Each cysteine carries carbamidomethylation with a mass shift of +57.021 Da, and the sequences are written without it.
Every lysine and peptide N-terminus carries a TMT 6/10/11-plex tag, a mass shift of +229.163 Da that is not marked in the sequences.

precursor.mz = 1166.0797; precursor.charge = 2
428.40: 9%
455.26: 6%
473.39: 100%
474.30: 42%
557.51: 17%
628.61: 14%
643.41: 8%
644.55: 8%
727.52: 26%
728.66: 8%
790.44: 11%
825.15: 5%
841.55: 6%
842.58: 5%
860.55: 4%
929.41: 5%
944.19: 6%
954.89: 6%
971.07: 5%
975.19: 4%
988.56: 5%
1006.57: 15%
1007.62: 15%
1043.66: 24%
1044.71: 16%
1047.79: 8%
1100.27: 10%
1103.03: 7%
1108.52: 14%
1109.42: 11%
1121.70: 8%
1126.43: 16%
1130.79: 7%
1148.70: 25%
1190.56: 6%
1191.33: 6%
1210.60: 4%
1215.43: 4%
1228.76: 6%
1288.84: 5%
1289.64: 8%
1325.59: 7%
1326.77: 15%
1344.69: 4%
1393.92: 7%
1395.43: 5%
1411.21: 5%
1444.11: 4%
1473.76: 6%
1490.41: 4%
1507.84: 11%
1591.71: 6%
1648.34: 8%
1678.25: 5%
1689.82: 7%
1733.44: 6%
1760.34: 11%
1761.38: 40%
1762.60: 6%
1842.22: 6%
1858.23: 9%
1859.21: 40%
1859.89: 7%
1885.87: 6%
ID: VVEAVNSDS(+79.97)DSEFGIPK
ID confidence: highly likely, 95%
PTMs: phosphorylation on S9 | Elemental formula: C93[13C]8H162N21[15N]2O37P | Theoretical neutral mass: 2330.1449 Da | Cleavages seen: 11 of 16 | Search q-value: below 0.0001 | Protein: DNA topoisomerase 2-beta (TOP2B, Q02880) | Protein's organism: Homo sapiens | Measured neutral mass: 2330.145 Da | Residues whose order the peaks leave open: V1-V2, S7-D8, S11-E12, G14-I15, P16-K17
Peak assignments:
  473.39 y2
  474.30 y2 M+1
  1859.21 b15
  727.52 b5
  1043.66 b8
  557.51 b3
  1044.71 b8 M+1
  1006.57 y7
  628.61 b4
  790.44 y5
  1858.23 b16-H3PO4
  428.40 b2
  728.66 b5 M+1
  643.41 y4
  1121.70 y8
  1325.59 b10
  841.55 b6
  1190.56 y9-H3PO4
  455.26 y2-H2O
  1473.76 y11-NH3
  1885.87 y15-H2O
  1288.84 y9
  988.56 y7-H2O
  842.58 b6 M+1
  1210.60 b9

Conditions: The analysed material came from Homo sapiens. Conditions of this sample: strain: ALL-5 primary acute lymphoblastic leukemia cells; material: cells (G1 phase, elutriated); health: acute lymphoblastic leukemia; medium: Iscove's Modified Dulbecco's Medium with supplements; extract: phosphopeptide enriched (TiO2 and Fe-NTA). Enzyme used for proteolysis: trypsin. Spectra from Orbitrap Fusion Lumos. Fragment m/z values are accurate only to about 0.5.